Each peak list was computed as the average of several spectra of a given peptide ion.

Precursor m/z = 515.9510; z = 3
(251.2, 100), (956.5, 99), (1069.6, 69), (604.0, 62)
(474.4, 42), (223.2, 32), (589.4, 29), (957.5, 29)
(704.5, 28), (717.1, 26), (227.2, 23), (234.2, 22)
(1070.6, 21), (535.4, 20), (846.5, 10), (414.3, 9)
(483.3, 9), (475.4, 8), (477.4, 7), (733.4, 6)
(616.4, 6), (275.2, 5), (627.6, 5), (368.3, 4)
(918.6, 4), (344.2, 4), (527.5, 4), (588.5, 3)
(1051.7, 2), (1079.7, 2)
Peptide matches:
#1 LILHLHDDDLSVR | 0.99
Modified residues: none
Molecular formula: C68H112N20O21
Calculated monoisotopic mass: 1544.8311 Da
Bond coverage: 8 of 12
Order taken from the database: H6-D7, L10-R13
Marked peaks: y8 at 956.5 | y9 at 1069.6 | y10^2+ at 604.0 | y4 at 474.4 | y5 at 589.4 | y6 at 704.5 | y12^2+ at 717.1 | b2 at 227.2 | y9 iso1 at 1070.6 | y9^2+ at 535.4 | y4 iso1 at 475.4 | b4 at 477.4 | y9-H2O at 1051.7

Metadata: Sampled organism(s): Zea mays. Fragmentation method: HCD. Fragment tolerance: 0.5 m/z.